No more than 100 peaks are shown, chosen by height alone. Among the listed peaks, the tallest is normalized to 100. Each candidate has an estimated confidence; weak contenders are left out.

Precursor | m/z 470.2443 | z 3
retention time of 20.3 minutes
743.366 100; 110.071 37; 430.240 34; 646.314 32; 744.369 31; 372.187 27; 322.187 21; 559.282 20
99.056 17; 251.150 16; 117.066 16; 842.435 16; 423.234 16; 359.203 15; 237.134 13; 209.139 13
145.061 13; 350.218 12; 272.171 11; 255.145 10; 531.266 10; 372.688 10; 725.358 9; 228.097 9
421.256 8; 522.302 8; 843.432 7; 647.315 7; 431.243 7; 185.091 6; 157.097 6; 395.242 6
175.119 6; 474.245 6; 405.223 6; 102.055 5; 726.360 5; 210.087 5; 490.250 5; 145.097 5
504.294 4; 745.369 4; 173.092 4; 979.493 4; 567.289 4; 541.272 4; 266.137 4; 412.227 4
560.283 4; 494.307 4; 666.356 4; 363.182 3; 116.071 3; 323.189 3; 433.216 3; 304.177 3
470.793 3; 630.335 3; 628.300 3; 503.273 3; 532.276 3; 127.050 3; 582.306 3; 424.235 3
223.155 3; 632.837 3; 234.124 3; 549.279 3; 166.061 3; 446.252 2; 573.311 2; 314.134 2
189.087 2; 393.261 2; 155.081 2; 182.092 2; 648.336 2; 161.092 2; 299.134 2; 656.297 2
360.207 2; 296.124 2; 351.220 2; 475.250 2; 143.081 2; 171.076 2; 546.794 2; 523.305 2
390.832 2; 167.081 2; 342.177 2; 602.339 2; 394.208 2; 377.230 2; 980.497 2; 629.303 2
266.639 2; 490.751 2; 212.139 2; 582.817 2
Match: GSTALHVPSEASPR
Confidence: 0.99
Alternative assignments: nothing close
PTMs: none | Error: +0.3 ppm | Share of listed intensity explained: 82% | Bonds covered: 11 of 13 | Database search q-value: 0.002 | Organism: Xenopus laevis | Neutral mass: 1407.711 Da | Termini: one end was not made by the enzyme | Order not shown by the fragments: G1-S2, L5-H6
What each peak is: 175.12 [y1] | 272.17 [y2] | 359.20 [y3] | 430.24 [y4] | 559.28 [y5] | 646.31 [y6] | 743.37 [y7] | 372.19 [y7++] | 842.44 [y8] | 546.79 [y10++] | 582.31 [y11++] | 632.84 [y12++] | 145.06 [b2] | 567.29 [b6] | 666.36 [b7] | 255.15 [y2-NH3] | 342.18 [y3-NH3] | 412.23 [y4-H2O] | 541.27 [y5-H2O] | 628.30 [y6-H2O] | 725.36 [y7-H2O] | 363.18 [y7-H2O++] | 573.31 [y11-H2O++] | 127.05 [b2-H2O] | 228.10 [b3-H2O] | 299.13 [b4-H2O] | 549.28 [b6-H2O] | 117.07 [a2] | 145.10 [TA-CO internal] | 155.08 [TA-H2O internal] | 157.10 [PS-CO internal] | 161.09 [ST-CO internal] | 167.08 [PS-H2O internal] | 171.08 [ST-H2O internal] | 173.09 [TA internal] | 185.09 [PS internal] | 189.09 [ST internal] | 209.14 [HV-CO internal] | 223.16 [LH-CO internal] | 237.13 [HV internal] | 251.15 [LH internal] | 296.12 [PSE-H2O internal] | 314.13 [PSE internal] | 322.19 [ALH internal] | 350.22 [LHV internal] | 421.26 [ALHV internal] | 423.23 [TALH internal] | 102.06 [E immonium] | 110.07 [H immonium] | 323.19 [ALH internal 13C] | 351.22 [LHV internal 13C] | 360.21 [y3 13C] | 372.69 [y7++ 13C] | 424.24 [TALH internal 13C] | 431.24 [y4 13C] | 560.28 [y5 13C] | 629.30 [y6-H2O 13C] | 647.32 [y6 13C] | 726.36 [y7-H2O 13C] | 744.37 [y7 13C] | 745.37 [y7 13C2] | 843.43 [y8 13C]

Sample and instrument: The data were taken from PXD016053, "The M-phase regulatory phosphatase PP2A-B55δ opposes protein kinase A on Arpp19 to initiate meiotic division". Sampled organism(s): Xenopus laevis. Digestion of the proteins employed trypsin. Instrument | Q Exactive Plus.